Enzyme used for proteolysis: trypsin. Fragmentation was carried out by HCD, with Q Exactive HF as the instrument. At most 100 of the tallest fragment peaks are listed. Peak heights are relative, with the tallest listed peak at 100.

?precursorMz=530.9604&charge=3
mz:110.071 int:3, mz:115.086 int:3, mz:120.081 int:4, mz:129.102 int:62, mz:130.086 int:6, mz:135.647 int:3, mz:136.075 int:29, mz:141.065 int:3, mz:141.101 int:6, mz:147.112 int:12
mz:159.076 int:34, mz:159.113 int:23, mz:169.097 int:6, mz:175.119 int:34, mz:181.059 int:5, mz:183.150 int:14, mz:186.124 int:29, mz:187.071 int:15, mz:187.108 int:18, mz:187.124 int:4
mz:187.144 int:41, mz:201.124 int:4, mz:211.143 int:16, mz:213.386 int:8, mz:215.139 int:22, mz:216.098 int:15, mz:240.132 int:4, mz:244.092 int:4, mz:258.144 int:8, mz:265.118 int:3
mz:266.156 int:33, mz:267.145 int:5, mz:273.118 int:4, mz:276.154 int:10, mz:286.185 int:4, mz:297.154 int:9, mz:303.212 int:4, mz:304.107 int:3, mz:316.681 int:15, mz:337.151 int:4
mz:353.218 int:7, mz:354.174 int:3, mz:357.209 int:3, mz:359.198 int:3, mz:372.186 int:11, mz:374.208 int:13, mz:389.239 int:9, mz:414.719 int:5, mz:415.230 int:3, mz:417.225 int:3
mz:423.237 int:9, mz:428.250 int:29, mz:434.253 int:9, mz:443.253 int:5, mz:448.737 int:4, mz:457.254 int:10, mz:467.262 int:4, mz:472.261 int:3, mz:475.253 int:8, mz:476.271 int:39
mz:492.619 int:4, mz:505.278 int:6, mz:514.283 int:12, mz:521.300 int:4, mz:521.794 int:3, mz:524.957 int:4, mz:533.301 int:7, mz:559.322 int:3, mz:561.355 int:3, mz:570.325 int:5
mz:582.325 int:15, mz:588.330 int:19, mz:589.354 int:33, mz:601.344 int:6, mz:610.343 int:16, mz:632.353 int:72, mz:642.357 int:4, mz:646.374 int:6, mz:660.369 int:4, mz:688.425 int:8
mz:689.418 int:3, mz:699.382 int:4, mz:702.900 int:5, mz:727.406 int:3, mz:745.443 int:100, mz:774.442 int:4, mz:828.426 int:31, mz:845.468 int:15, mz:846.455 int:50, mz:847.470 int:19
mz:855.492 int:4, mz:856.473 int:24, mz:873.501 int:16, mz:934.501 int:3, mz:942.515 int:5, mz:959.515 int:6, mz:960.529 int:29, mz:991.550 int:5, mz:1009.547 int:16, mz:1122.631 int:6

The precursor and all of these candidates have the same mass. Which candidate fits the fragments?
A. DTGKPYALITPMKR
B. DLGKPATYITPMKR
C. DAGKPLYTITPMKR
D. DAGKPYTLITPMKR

DAGKPLYTITPMKR, candidate C. The b and y ion matches total 8 for A, 11 for B, 17 for C and 14 for D.

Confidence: very high
Annotation: 136.075 (immonium Y), 159.076 (a2), 175.119 (y1), 183.150 (internal PL-CO), 186.124 (internal GK), 187.071 (b2), 187.144 (internal TI-CO), 211.143 (internal PL), 215.139 (internal TI), 216.098 (a3), 244.092 (b3), 265.118 (internal YT), 266.156 (y4(2+)), 286.185 (y2-NH3), 303.212 (y2), 316.681 (y5(2+)), 354.174 (b4-H2O), 372.186 (b4), 374.208 (internal PLY), 414.719 (b8-H2O(2+)), 415.230 (y7-NH3(2+)), 417.225 (y3-NH3), 434.253 (y3), 475.253 (internal PLYT), 492.619 (y13(3+)), 505.278 (y8(2+)), 514.283 (y4-NH3), 524.957 (precursor-H2O(3+)), 582.325 (b6), 601.344 (y10-H2O(2+)), 610.343 (y10(2+)), 632.353 (y5), 702.900 (y12(2+)), 745.443 (y6), 828.426 (b8-H2O), 959.515 (b9), 1009.547 (y8), 1122.631 (y9)